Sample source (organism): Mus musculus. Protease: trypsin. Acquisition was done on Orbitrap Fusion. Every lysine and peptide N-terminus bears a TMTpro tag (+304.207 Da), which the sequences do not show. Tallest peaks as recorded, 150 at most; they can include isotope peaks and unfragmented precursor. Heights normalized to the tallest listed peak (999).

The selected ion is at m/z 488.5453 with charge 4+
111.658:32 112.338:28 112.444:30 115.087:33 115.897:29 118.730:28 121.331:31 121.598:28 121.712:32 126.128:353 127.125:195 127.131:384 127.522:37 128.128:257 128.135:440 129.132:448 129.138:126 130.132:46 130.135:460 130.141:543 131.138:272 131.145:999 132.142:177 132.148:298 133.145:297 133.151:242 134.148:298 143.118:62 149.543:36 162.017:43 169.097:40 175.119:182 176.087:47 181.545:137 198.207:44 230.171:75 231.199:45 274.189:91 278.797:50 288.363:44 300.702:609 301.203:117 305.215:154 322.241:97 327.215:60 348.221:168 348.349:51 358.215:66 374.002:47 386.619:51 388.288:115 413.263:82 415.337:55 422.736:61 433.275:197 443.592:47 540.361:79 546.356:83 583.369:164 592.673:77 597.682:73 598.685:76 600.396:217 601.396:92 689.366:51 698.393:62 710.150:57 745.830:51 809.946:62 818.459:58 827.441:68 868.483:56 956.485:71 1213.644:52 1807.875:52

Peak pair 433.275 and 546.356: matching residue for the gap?
The step is 113.081; leucine or isoleucine (L/I) has residue mass 113.084 and matches it.

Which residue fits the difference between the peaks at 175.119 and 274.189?
Spacing 99.070 -> valine (V), residue mass 99.068.

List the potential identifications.
QLKEEDGLRVR
ID confidence: 99%

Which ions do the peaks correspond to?
reporter ion (126.13), reporter ion (127.13), reporter ion (127.13), reporter ion (128.13), reporter ion (128.14), reporter ion (129.13), reporter ion (129.14), reporter ion (130.13), reporter ion (130.14), reporter ion (130.14), reporter ion (131.14), reporter ion (131.15), reporter ion (132.14), reporter ion (132.15), reporter ion (133.15), reporter ion (133.15), reporter ion (134.15), y1 (175.12), y2 (274.19), y5^2 (300.70), y5^2 13C (301.20), whole tag (305.22), int. GLR (327.22), y6^2 (358.22), y3-NH3 (413.26), y7^2 (422.74), b1 (433.28), b2 (546.36), y5-NH3 (583.37), y5 (600.40), y5 13C (601.40), y6-NH3 (698.39), y7-NH3 (827.44), y8-NH3 (956.49)

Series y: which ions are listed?
y1, y2, y5, y6 and y7.

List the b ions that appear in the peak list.
b1 and b2.